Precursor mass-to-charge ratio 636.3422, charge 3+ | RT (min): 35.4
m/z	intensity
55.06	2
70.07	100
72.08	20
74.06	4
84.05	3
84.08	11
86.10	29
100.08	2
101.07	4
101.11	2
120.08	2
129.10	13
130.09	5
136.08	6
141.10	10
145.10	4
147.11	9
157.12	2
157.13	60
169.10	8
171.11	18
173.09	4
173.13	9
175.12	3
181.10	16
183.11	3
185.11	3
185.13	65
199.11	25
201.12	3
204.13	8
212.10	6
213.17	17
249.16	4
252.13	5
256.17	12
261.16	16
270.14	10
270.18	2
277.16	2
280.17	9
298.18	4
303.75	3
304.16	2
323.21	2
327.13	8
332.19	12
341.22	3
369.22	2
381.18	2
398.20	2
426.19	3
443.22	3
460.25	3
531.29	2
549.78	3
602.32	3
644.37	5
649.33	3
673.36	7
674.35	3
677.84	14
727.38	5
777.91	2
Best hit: AIAPTVGGGGGGRPDLAQAGGK
How sure: confident, 99%
Other possibilities: none in contention
Chemical formula: C80H135N27O27
Bond coverage: 13 of 21
Species: Fructobacillus tropaeoli
Observed mass: 1906.005 Da
Assigned peaks:
55.06	2	unassigned
70.07	100	Imm-P
72.08	20	Imm-V
74.06	4	y1++
84.05	3	Imm-Q-NH3
84.08	11	Imm-K-NH3
86.10	29	Imm-L/I
100.08	2	unassigned
101.07	4	Imm-Q
101.11	2	Imm-K
120.08	2	unassigned
129.10	13	y1-H2O
130.09	5	y1-NH3
136.08	6	unassigned
141.10	10	internal-AP-CO
145.10	4	unassigned
147.11	9	y1
157.12	2	unassigned
157.13	60	a2
169.10	8	internal-AP
171.11	18	internal-PT-CO
173.09	4	unassigned
173.13	9	internal-TV-CO
175.12	3	unassigned
181.10	16	internal-PT-H2O
183.11	3	internal-TV-H2O
185.11	3	unassigned
185.13	65	b2
199.11	25	internal-PT
201.12	3	internal-TV
204.13	8	y2
212.10	6	unassigned
213.17	17	unassigned
249.16	4	unassigned
252.13	5	internal-APT-H2O
256.17	12	b3
261.16	16	y3
270.14	10	internal-APT
270.18	2	unassigned
277.16	2	unassigned
280.17	9	internal-PTV-H2O
298.18	4	internal-PTV
303.75	3	unassigned
304.16	2	unassigned
323.21	2	unassigned
327.13	8	unassigned
332.19	12	y4
341.22	3	unassigned
369.22	2	unassigned
381.18	2	unassigned
398.20	2	unassigned
426.19	3	unassigned
443.22	3	y5-NH3
460.25	3	y5
531.29	2	y6
549.78	3	unassigned
602.32	3	unassigned
644.37	5	y7
649.33	3	y15++
673.36	7	unassigned
674.35	3	unassigned
677.84	14	y16++
727.38	5	y17++
777.91	2	y18++

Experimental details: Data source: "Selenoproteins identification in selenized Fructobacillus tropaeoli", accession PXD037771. Taxonomy: Fructobacillus tropaeoli. The sample was digested using trypsin. For these measurements the instrument was Q Exactive HF and fragmentation was done by HCD.